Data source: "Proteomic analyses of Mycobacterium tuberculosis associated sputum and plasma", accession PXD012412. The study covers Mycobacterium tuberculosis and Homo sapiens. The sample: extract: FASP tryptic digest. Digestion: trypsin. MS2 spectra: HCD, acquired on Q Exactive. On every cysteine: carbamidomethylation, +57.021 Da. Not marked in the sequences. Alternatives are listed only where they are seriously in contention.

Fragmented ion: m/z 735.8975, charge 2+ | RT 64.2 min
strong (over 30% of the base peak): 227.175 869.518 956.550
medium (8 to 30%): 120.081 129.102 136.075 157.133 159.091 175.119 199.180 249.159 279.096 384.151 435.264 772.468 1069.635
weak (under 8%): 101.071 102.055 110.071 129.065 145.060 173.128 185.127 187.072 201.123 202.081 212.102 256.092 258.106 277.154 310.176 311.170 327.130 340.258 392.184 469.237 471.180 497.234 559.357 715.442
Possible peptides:
1. GSEGALSPGGVASLLR 99%
Theoretical neutral mass: 1469.7838 Da; Mass error: -2.3 ppm; Intensity explained: 75%; Bond coverage: 8 of 15; Precursor neutral mass: 1469.780 Da; Order taken from the database: G1-S2, E3-A5, G10-V11, A12-L15
Peaks accounted for: 101.071 internal GA-CO, 102.055 imm E, 129.065 internal GA, 145.060 b2, 157.133 internal AL-CO, 173.128 internal LS-CO, 175.119 y1, 185.127 internal AL, 187.072 internal EG, 199.180 internal LL-CO, 201.123 internal LS, 212.102 internal PGG, 227.175 internal LL, 256.092 b3-H2O, 258.106 internal EGA, 311.170 internal PGGV, 384.151 b5-H2O, 435.264 y9++, 469.237 internal PGGVAS, 497.234 b6-H2O, 559.357 y5, 715.442 y7, 772.468 y8, 869.518 y9, 956.550 y10, 1069.635 y11